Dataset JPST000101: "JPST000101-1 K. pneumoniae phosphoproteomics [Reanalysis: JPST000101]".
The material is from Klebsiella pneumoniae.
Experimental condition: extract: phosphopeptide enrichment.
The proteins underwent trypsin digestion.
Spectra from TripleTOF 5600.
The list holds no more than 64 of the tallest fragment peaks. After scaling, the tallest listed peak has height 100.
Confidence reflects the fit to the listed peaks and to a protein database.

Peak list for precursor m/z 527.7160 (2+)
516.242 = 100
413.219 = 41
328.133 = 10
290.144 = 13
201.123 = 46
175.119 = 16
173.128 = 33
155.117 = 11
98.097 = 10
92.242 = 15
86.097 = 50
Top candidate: (pyro)-QFS(ph)IPEDR (confidence 0.99)
Modified residues: cyclisation to pyroglutamate on the N-terminus and phosphorylation on S3 | Molecular formula: C43H64N11O18P | Theoretical neutral mass: 1053.4168 Da | Error: +0.6 ppm | Intensity explained: 55% | Bonds covered: 3 of 7 | Protein: Universal stress protein F (uspF, A0A377WHB3)
Annotation:
516.242 = 100 = y4+
413.219 = 41 = ?
328.133 = 10 = b3-H3PO4+
290.144 = 13 = y2+
201.123 = 46 = ?
175.119 = 16 = y1+
173.128 = 33 = ?
155.117 = 11 = ?
98.097 = 10 = ?
92.242 = 15 = ?
86.097 = 50 = L/I immonium